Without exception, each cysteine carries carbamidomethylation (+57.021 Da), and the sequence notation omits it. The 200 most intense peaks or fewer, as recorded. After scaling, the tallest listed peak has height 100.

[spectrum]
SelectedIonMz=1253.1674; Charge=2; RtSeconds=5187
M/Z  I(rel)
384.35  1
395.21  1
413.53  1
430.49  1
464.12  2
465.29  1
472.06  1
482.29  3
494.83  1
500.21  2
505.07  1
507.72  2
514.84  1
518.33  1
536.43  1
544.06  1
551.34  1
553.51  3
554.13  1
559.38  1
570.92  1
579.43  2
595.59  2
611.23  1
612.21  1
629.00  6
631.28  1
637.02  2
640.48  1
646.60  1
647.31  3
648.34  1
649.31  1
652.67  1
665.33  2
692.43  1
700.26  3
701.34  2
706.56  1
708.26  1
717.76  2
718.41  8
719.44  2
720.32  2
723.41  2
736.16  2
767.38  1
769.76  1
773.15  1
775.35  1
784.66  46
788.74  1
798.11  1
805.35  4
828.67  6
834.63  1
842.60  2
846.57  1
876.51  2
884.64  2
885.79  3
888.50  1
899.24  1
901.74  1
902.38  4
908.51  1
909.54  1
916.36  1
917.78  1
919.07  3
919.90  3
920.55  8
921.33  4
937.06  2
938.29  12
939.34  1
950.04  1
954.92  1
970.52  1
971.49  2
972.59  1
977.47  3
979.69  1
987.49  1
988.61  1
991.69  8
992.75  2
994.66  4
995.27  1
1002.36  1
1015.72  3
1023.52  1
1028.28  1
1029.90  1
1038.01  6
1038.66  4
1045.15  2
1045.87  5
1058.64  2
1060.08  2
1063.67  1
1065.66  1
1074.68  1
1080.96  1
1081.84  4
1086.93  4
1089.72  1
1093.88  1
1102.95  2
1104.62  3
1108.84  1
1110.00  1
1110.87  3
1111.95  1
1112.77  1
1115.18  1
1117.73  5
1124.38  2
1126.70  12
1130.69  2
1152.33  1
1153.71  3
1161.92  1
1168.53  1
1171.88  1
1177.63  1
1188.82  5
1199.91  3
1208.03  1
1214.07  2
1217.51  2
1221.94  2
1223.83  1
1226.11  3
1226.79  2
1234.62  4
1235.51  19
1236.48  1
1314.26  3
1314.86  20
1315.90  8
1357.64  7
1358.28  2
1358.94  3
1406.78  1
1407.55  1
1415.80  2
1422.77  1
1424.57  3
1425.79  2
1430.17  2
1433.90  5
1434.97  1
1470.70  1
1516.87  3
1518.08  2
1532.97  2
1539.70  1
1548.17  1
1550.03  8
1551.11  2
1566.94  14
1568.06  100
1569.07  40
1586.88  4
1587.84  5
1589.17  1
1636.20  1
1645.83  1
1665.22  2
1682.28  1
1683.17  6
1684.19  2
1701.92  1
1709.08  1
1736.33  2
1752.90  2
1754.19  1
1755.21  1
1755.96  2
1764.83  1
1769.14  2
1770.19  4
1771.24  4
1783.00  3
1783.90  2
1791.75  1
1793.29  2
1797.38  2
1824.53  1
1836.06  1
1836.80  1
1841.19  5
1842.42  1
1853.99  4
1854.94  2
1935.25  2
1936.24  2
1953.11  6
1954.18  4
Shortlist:
  EATESFASDPILYR[Label:13C(6)]PVAVALDTK[Label:13C(6)], 0.99
Formula: C100[13C]12H177N27O37; Monoisotopic mass: 2504.3201 Da; Intensity explained: 47%; Bonds covered: 13 of 22; Protein: Pyruvate kinase PKM (Pkm, P52480); Protein positions: 93-115; Organism: Mus musculus; Residues whose order the peaks leave open: A2-S5, P10-Y13, P15-V16, L20-D21, T22-K23
Ion assignments: y4 (482.29), b5-H2O (500.21), y5 (553.51), b6-H2O (647.31), b6-H2O isotope (648.34), b6 (665.33), b7-H2O (718.41), b7-H2O isotope (719.44), y7 (723.41), y14 2+ (784.66), b8-H2O (805.35), y16 2+ (885.79), b9-H2O (920.55), b9 (938.29), b9 isotope (939.34), y18 2+ (994.66), y10 (1081.84), b21 2+ (1126.70), y22 2+ (1188.82), y14-H2O (1550.03), y14-H2O isotope (1551.11), y14 (1568.06), y14 isotope (1569.07), b14 (1586.88), y15 (1683.17), y15 isotope (1684.19), y16 (1770.19), y16 isotope (1771.24), b16 (1783.00), b16 isotope (1783.90), y17 (1841.19), b17 (1853.99), b17 isotope (1854.94), b18 (1953.11), b18 isotope (1954.18)

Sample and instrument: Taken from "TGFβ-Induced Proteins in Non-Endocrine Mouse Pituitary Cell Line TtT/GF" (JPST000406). The sample was obtained from Mus musculus. The sample: strain: TtT/GF; material: cultured cells; silac mix: vehicle (light) and TGFβ (heavy); fraction: fraction 3. Digest: trypsin. The mass spectrometer used for acquisition was LTQ Orbitrap. Fragment m/z values are accurate only to about 0.5.